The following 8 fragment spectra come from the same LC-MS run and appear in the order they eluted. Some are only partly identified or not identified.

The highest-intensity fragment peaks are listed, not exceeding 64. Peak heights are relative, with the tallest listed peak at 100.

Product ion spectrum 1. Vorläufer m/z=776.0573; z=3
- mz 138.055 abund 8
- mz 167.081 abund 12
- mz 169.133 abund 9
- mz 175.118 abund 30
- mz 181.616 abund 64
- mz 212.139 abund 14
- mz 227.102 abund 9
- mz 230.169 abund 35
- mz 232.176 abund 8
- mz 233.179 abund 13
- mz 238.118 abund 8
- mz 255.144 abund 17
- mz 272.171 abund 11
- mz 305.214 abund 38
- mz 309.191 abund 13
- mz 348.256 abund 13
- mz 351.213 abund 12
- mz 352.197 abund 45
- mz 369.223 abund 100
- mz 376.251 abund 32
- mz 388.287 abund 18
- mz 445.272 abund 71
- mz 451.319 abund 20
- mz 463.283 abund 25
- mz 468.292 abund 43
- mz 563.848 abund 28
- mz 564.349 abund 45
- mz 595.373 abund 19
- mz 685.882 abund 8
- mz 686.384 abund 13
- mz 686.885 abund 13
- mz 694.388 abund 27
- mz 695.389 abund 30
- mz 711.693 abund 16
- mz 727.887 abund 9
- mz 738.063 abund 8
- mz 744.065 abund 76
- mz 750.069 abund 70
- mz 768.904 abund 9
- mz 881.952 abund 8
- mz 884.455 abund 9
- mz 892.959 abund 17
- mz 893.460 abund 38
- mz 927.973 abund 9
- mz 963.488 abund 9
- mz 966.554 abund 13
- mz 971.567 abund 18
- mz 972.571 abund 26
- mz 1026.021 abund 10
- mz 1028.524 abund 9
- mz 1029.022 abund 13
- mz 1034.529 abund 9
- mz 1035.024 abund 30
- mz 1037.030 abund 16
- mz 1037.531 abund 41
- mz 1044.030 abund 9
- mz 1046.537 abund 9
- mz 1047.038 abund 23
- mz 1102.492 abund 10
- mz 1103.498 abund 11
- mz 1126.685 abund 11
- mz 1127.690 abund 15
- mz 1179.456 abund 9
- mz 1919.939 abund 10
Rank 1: [TMTpro]-ASPNS[Phospho]DEDK[TMTpro]PEVPPR
Est. probability: 70%
Not ruled out: [TMTpro]-AS[Phospho]PNSDEDK[TMTpro]PEVPPR [25%]
Precursor neutral mass: 2325.150 Da
Interpreted peaks, assuming the first: 175.118 (y1), 255.144 (y2-NH3), 272.171 (y2), 305.214 (tag ion), 348.256 (a1), 351.213 (y3-H2O), 352.197 (y3-NH3), 369.223 (y3), 376.251 (b1), 445.272 (b2-H2O), 463.283 (b2), 468.292 (y4), 563.848 (y7(2+)), 685.882 (y9(2+)), 686.384 (y9(2+) isotope), 686.885 (y9(2+) 2nd isotope), 694.388 (y6), 1102.492 (b8-H3PO4), 1103.498 (b8-H3PO4 isotope), 1126.685 (y7), 1127.690 (y7 isotope)

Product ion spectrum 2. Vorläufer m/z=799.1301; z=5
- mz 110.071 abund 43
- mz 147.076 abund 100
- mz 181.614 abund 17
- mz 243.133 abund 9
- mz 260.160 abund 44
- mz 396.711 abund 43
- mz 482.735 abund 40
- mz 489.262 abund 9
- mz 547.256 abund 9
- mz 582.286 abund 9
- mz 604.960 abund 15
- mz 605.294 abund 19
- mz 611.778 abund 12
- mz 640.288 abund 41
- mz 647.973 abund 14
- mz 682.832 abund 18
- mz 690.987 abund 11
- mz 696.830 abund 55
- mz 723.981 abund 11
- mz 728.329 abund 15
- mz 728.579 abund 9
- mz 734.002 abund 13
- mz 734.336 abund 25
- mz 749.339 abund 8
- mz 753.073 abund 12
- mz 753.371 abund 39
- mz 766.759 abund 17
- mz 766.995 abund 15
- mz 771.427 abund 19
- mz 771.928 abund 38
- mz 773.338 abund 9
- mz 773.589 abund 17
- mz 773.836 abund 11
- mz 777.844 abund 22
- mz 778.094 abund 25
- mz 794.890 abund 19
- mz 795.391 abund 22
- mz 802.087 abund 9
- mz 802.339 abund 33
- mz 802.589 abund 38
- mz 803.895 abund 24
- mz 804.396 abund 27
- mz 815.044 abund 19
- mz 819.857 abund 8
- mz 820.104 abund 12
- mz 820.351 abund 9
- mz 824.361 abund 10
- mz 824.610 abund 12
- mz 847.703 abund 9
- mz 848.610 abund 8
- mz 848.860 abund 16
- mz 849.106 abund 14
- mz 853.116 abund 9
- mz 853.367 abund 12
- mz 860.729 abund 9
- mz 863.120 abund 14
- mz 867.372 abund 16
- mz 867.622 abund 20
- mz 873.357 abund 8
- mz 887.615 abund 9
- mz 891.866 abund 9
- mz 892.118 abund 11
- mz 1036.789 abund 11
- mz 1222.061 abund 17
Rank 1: [TMTpro]-TRDDGDEEGLLTHS[Phospho]EEELEHS[Phospho]QDTDADDGALQ
Est. probability: 30%
Not ruled out: [TMTpro]-TRDDGDEEGLLTHS[Phospho]EEELEHSQDT[Phospho]DADDGALQ [15%]; [TMTpro]-TRDDGDEEGLLT[Phospho]HS[Phospho]EEELEHSQDTDADDGALQ [15%]; [TMTpro]-TRDDGDEEGLLT[Phospho]HSEEELEHS[Phospho]QDTDADDGALQ [10%]; something unlisted [30%]
Precursor neutral mass: 3990.614 Da
Interpreted peaks, assuming the first: 110.071 (immonium H), 147.076 (y1), 243.133 (y2-NH3), 260.160 (y2), 396.711 (b4(2+)), 482.735 (b6(2+)), 547.256 (b7(2+)), 611.778 (b8(2+)), 640.288 (b9(2+)), 696.830 (b10(2+)), 753.371 (b11(2+)), 794.890 (b12-H2O(2+)), 795.391 (b12-H2O(2+) isotope), 803.895 (b12(2+)), 804.396 (b12(2+) isotope)

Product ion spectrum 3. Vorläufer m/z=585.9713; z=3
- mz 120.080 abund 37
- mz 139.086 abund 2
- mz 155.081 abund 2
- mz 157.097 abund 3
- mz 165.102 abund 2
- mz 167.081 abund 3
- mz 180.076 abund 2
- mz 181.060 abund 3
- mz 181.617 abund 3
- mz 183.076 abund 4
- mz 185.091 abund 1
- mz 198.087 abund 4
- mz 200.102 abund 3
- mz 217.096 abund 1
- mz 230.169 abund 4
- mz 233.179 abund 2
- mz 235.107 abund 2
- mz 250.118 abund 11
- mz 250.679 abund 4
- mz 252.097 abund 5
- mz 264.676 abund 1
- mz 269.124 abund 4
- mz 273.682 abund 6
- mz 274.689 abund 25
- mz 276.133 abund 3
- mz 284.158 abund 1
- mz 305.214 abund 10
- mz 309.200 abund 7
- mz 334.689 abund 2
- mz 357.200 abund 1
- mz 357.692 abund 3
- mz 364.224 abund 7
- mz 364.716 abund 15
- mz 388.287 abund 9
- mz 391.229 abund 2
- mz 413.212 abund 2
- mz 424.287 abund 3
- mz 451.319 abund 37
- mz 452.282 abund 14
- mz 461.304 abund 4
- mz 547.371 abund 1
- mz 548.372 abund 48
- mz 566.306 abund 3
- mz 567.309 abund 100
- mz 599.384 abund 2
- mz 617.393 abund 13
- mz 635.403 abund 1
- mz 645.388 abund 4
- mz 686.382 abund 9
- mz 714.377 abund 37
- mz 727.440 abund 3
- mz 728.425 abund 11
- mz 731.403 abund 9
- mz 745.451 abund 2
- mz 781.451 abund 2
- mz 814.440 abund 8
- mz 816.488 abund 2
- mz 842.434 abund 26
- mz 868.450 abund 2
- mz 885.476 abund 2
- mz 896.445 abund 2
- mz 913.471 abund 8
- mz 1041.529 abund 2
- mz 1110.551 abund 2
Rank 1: [TMTpro]-FDFQAQS[Phospho]PK[TMTpro]
Est. probability: 99%
Not ruled out: nothing close
Mods: a TMTpro tag on the N-terminus, phosphorylation on S7 and a TMTpro tag on K9
Calculated monoisotopic mass: 1754.8890 Da
Precursor error: +1.8 ppm
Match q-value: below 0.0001
Precursor neutral mass: 1754.892 Da
Interpreted peaks: 120.080 (immonium F), 200.102 (int. QA), 274.689 (y2(2+)), 276.133 (int. FQ), 305.214 (tag ion), 309.200 (y3-H3PO4(2+)), 413.212 (y4-H2O(2+)), 424.287 (a1), 451.319 (y1), 452.282 (b1), 548.372 (y2), 567.309 (b2), 617.393 (y3-H3PO4), 686.382 (a3), 714.377 (b3), 745.451 (y4-H3PO4), 814.440 (a4), 816.488 (y5-H3PO4), 842.434 (b4), 885.476 (a5), 896.445 (b5-NH3), 913.471 (b5), 1041.529 (b6), 1110.551 (b7-H3PO4)

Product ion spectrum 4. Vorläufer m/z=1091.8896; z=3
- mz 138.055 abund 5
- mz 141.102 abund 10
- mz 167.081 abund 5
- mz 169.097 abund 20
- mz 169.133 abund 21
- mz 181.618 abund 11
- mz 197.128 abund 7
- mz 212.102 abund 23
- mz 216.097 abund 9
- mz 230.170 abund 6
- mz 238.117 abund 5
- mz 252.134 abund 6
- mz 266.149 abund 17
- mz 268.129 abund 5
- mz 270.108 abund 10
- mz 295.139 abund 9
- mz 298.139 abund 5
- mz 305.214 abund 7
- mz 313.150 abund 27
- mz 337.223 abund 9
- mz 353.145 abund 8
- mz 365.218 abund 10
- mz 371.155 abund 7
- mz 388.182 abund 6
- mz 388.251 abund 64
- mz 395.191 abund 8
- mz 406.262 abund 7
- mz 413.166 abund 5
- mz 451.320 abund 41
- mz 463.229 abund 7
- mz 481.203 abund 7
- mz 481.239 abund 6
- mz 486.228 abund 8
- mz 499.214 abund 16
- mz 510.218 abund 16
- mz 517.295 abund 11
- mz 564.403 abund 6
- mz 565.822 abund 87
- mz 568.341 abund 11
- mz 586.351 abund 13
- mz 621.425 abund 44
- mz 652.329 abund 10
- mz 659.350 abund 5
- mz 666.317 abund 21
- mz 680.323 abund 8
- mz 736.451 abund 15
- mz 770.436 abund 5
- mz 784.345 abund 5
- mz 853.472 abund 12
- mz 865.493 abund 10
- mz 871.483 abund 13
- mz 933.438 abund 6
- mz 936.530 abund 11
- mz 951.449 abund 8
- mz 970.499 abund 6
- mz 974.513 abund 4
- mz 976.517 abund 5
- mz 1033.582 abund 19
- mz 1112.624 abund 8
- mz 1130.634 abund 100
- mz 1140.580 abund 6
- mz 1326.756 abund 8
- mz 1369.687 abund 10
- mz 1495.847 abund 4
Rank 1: [TMTpro]-T[Phospho]PTPSTPGDTQPNTPAPVPPAEDGIK[TMTpro]
Est. probability: 95%
Not ruled out: nothing close
Mods: a TMTpro tag on the N-terminus, phosphorylation on T1 and a TMTpro tag on K26
Calculated monoisotopic mass: 3272.6463 Da
Precursor error: +0.2 ppm
Precursor neutral mass: 3272.647 Da
Interpreted peaks: 141.102 (int. PA-CO), 169.097 (int. PA), 169.133 (int. PV-CO), 197.128 (int. PV), 212.102 (int. PN), 216.097 (int. NT), 266.149 (int. PAP), 270.108 (int. PGD), 295.139 (int. PNT-H2O), 298.139 (int. PAE), 305.214 (tag ion), 313.150 (int. PNT), 365.218 (int. PAPV), 371.155 (int. TPGD), 395.191 (int. PPAE), 413.166 (int. PAED), 451.320 (y1), 481.239 (int. PNTPA), 486.228 (b1), 499.214 (int. PGDTQ), 510.218 (int. PPAED), 517.295 (y7(2+)), 564.403 (y2), 565.822 (y8(2+)), 586.351 (b3-H3PO4), 621.425 (y3), 666.317 (b3-H2O), 736.451 (y4), 770.436 (b5-H3PO4), 865.493 (y5), 871.483 (b6-H3PO4), 936.530 (y6), 951.449 (b6-H2O), 1033.582 (y7), 1112.624 (y8-H2O), 1130.634 (y8), 1140.580 (b9-H3PO4), 1326.756 (y10), 1369.687 (b11-H3PO4)

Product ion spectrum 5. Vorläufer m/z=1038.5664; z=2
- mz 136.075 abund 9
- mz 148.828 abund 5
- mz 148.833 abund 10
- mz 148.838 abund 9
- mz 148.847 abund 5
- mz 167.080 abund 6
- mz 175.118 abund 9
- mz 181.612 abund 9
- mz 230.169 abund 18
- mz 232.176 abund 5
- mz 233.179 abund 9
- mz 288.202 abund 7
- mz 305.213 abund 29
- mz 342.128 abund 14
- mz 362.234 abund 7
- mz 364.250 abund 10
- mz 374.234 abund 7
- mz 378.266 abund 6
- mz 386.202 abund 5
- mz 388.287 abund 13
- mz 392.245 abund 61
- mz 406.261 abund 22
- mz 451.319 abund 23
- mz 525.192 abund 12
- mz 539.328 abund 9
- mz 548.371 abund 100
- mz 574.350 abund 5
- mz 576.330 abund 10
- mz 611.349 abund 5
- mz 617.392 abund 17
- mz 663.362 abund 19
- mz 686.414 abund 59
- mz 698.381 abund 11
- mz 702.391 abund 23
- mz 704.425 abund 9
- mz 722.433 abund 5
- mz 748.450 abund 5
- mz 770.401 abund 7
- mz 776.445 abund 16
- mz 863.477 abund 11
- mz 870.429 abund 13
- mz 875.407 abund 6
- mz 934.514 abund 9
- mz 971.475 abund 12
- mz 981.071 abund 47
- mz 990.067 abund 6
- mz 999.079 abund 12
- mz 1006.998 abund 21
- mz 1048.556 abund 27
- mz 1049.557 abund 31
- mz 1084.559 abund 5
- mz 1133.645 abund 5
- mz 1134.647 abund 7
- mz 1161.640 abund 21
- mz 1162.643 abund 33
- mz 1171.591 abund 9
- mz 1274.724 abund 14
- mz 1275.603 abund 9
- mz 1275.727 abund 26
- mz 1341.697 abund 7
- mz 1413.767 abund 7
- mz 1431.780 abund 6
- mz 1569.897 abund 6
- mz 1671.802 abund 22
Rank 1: [TMTpro]-SPSSLSANIISS[Phospho]PK[TMTpro]
Est. probability: 98%
Not ruled out: nothing close
Mods: a TMTpro tag on the N-terminus, phosphorylation on S12 and a TMTpro tag on K14
Calculated monoisotopic mass: 2075.1161 Da
Precursor error: +1.0 ppm
Precursor neutral mass: 2075.118 Da
Interpreted peaks: 305.213 (tag ion), 364.250 (a1), 386.202 (int. LSAN), 392.245 (b1), 451.319 (y1), 548.371 (y2), 576.330 (b3), 617.392 (y3-H3PO4), 663.362 (b4), 698.381 (y10-H2O(2+)), 704.425 (y4-H3PO4), 748.450 (a5), 776.445 (b5), 863.477 (b6), 934.514 (b7), 1048.556 (b8), 1049.557 (b8 isotope), 1133.645 (a9), 1134.647 (a9 isotope), 1161.640 (b9), 1274.724 (b10), 1413.767 (y10)

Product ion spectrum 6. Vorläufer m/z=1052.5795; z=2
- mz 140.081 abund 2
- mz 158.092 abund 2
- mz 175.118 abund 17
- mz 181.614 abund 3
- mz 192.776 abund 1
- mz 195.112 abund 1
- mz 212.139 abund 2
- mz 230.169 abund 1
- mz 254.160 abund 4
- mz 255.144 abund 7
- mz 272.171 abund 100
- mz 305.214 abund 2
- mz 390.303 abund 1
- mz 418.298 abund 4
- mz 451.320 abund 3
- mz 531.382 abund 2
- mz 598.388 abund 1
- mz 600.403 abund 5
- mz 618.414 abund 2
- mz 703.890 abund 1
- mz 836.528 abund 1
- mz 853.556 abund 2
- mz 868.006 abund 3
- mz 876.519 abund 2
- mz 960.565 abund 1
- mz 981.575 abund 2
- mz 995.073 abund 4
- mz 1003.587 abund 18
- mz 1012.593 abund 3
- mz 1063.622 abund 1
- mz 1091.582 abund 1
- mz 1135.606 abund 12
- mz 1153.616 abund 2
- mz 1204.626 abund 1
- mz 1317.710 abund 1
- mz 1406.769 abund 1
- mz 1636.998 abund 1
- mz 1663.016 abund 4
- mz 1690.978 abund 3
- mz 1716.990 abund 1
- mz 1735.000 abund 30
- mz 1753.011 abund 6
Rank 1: [TMTpro]-LLS[Phospho]PRPSLLTPTGDPR
Est. probability: 90%
Not ruled out: nothing close
Mods: a TMTpro tag on the N-terminus and phosphorylation on S3
Calculated monoisotopic mass: 2103.1414 Da
Precursor error: +1.4 ppm
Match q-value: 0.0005
Precursor neutral mass: 2103.144 Da
Interpreted peaks: 158.092 (y1-NH3), 175.118 (y1), 254.160 (y2-H2O), 255.144 (y2-NH3), 272.171 (y2), 305.214 (tag ion), 390.303 (a1), 418.298 (b1), 531.382 (b2), 600.403 (b3-H3PO4), 703.890 (y13(2+)), 853.556 (b5-H3PO4), 868.006 (b14-H3PO4(2+)), 1003.587 (precursor-H3PO4(2+)), 1135.606 (b7), 1153.616 (y11), 1406.769 (y13), 1735.000 (b14-H3PO4)

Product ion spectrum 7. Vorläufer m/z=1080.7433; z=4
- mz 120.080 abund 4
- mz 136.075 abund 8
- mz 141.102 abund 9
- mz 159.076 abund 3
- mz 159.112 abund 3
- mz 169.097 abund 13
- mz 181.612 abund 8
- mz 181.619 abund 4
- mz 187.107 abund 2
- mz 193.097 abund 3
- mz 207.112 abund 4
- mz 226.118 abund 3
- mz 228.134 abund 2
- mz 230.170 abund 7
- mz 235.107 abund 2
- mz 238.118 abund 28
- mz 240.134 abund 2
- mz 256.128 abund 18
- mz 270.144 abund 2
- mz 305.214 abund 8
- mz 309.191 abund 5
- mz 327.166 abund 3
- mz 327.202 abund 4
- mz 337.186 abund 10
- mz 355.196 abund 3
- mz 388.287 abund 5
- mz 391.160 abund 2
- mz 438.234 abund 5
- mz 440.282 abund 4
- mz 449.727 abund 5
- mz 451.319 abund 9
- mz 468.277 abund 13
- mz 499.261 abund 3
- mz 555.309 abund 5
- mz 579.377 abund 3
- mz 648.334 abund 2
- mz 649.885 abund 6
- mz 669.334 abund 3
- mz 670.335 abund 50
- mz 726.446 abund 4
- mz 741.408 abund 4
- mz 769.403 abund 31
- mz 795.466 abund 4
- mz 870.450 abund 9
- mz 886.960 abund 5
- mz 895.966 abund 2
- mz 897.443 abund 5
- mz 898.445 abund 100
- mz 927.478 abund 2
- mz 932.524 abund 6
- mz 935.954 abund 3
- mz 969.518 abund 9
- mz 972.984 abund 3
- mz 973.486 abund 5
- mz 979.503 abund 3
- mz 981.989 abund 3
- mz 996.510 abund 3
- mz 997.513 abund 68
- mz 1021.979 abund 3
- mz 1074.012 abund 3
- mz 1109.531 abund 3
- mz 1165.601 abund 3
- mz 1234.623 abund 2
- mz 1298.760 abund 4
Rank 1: [TMTpro]-YSDVEVPAS[Phospho]VTGYSFASDGDSGTC[Carbamidomethyl]SPLRHS[Phospho]FQK[TMTpro]
Est. probability: 25%
Not ruled out: [TMTpro]-YSDVEVPASVTGYSFASDGDSGTC[Carbamidomethyl]S[Phospho]PLRHS[Phospho]FQK[TMTpro] [25%]; [TMTpro]-YSDVEVPASVTGYS[Phospho]FASDGDSGTC[Carbamidomethyl]SPLRHS[Phospho]FQK[TMTpro] [15%]; [TMTpro]-YSDVEVPASVTGYSFAS[Phospho]DGDSGTC[Carbamidomethyl]SPLRHS[Phospho]FQK[TMTpro] [10%]; something unlisted [25%]
Precursor neutral mass: 4318.944 Da
Interpreted peaks, assuming the first: 120.080 (immonium F), 136.075 (immonium Y), 141.102 (int. PA-CO), 159.076 (int. TG), 169.097 (int. PA), 207.112 (int. SF-CO), 235.107 (int. SF), 305.214 (tag ion), 440.282 (a1), 451.319 (y1), 468.277 (b1), 555.309 (b2), 579.377 (y2), 649.885 (y8-H3PO4(2+)), 670.335 (b3), 726.446 (y3), 741.408 (a4), 769.403 (b4), 795.466 (y4-H3PO4), 870.450 (a5), 895.966 (y13-H3PO4(2+)), 898.445 (b5), 932.524 (y5-H3PO4), 935.954 (y13-H2O(2+)), 969.518 (a6), 979.503 (b6-H2O), 981.989 (y15-H3PO4(2+)), 997.513 (b6), 1021.979 (y15-H2O(2+)), 1165.601 (b8), 1234.623 (b9-H3PO4), 1298.760 (y8-H3PO4)

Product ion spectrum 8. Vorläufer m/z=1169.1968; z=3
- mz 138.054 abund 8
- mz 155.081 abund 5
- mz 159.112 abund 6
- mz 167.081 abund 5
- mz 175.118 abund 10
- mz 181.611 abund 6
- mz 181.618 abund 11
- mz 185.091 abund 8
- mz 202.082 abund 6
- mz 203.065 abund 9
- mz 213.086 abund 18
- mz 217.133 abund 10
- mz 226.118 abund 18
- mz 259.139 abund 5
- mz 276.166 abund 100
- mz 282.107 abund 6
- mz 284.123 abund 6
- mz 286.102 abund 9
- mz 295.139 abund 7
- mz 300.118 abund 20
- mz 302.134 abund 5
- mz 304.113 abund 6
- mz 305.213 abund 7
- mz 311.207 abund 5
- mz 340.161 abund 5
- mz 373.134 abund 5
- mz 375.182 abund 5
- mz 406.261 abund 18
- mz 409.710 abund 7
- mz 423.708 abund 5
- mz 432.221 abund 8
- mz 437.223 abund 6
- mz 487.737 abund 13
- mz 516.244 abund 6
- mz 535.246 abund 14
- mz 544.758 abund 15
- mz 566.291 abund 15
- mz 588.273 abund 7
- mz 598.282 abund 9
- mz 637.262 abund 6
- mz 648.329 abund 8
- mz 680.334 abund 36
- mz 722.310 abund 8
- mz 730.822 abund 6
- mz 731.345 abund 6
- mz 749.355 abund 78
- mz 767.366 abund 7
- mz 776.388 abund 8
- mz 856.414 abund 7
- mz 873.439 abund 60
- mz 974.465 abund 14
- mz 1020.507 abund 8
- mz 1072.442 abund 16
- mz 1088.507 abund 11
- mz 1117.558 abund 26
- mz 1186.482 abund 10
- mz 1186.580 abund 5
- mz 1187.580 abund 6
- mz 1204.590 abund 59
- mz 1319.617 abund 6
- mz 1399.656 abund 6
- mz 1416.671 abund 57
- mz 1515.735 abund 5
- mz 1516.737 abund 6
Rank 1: [TMTpro]-TC[Carbamidomethyl]NS[Phospho]PQNSTDSVSDIVPDSPFPGALGSDTR
Est. probability: 99%
Not ruled out: nothing close
Mods: a TMTpro tag on the N-terminus, carbamidomethylation on C2 and phosphorylation on S4
Calculated monoisotopic mass: 3504.5677 Da
Precursor error: +0.3 ppm
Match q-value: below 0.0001
Precursor neutral mass: 3504.569 Da
Interpreted peaks: 155.081 (int. PG), 167.081 (int. SP-H2O), 175.118 (y1), 185.091 (int. SP), 202.082 (int. NS), 203.065 (int. DS), 213.086 (int. PD), 226.118 (int. PQ), 259.139 (y2-NH3), 276.166 (y2), 282.107 (int. PDS-H2O), 284.123 (int. DSV-H2O), 286.102 (int. STD-H2O), 300.118 (int. PDS), 302.134 (int. DSV), 304.113 (int. STD), 305.213 (tag ion), 340.161 (int. PQN), 406.261 (b1), 437.223 (y9(2+)), 535.246 (y5), 566.291 (b2), 648.329 (y6), 680.334 (b3), 749.355 (b4-H3PO4), 776.388 (y8), 856.414 (y9-NH3), 873.439 (y9), 974.465 (b6-H3PO4), 1020.507 (y10), 1072.442 (b6), 1088.507 (b7-H3PO4), 1117.558 (y11), 1186.482 (b7), 1186.580 (y12-H2O), 1187.580 (y12-H2O isotope), 1204.590 (y12), 1319.617 (y13), 1399.656 (y14-NH3), 1416.671 (y14), 1515.735 (y15), 1516.737 (y15 isotope)

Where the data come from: Organism(s): Homo sapiens. The sample: strain: RPE1; material: cells; tmt mix: wild type and Cdh1 mutant, barasertib and untreated. Cleavage enzyme: trypsin. Data were collected with HCD fragmentation on Orbitrap Eclipse.